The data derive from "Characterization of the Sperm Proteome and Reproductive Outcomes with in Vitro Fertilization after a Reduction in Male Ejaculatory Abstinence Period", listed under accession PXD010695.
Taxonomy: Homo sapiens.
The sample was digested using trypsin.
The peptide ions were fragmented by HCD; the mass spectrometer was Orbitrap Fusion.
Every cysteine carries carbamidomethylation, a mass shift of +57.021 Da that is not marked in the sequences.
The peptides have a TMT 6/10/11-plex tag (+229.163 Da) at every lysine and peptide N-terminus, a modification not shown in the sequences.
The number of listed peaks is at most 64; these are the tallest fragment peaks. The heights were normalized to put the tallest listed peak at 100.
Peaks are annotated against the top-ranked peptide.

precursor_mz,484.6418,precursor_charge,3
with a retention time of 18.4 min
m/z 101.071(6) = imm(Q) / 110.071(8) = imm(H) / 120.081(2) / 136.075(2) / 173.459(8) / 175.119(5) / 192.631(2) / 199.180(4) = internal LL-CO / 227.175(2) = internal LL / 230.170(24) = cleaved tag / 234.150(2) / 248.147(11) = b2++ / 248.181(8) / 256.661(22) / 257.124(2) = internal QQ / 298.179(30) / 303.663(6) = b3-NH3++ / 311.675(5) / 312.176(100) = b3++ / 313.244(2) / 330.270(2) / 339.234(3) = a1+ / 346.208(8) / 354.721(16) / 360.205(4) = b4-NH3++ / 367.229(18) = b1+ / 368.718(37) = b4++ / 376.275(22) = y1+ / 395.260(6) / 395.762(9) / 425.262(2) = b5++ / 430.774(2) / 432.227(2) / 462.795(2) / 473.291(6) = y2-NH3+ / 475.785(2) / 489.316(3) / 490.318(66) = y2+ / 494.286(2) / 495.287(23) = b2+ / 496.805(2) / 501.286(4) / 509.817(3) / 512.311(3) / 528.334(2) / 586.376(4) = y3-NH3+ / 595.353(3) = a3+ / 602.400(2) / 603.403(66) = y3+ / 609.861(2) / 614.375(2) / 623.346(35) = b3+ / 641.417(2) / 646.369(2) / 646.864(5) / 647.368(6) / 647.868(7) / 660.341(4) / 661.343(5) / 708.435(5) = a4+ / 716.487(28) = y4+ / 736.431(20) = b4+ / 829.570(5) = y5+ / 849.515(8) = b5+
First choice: HQQLLLNK 99%
Modifications: only the fixed ones
Intensity explained: 73%
Bond coverage: 7 of 7
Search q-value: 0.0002
Organism: Homo sapiens
Residues the ladder does not order: none